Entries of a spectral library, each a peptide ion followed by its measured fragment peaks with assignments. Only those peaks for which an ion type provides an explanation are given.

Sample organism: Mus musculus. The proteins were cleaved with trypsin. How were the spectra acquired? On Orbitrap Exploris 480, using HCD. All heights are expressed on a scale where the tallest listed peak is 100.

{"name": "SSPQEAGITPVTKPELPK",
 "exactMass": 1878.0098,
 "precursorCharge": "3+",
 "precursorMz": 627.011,
 "mass": [129.102,130.086,147.077,147.113,175.071,227.143,244.166,343.197,355.162,426.197,483.218,504.809,555.332,568.991,583.349,596.304,640.386,675.906,740.427,795.949,804.454,812.491,852.984,911.568,1008.610,1109.661],
 "RelativeIntensity": [29.3,8.1,18.7,18.6,11.0,5.5,25.9,6.2,16.1,7.4,6.8,37.5,14.1,100.0,16.2,14.7,13.7,16.8,23.3,7.4,11.9,20.7,15.3,6.2,38.9,11.7],
 "ion": ["y1-H2O","y1-NH3","a2","y1","b2","y2-NH3","y2","int AGIT","int PQE","int PQEA","int PQEAG","y9++","y10++","y16+++","y5","int PQEAGI","y12++","y13++","y14++","y15-NH3++","y15++","y7","y16++","y8","y9","y10"]}
Assignment confidence: almost certain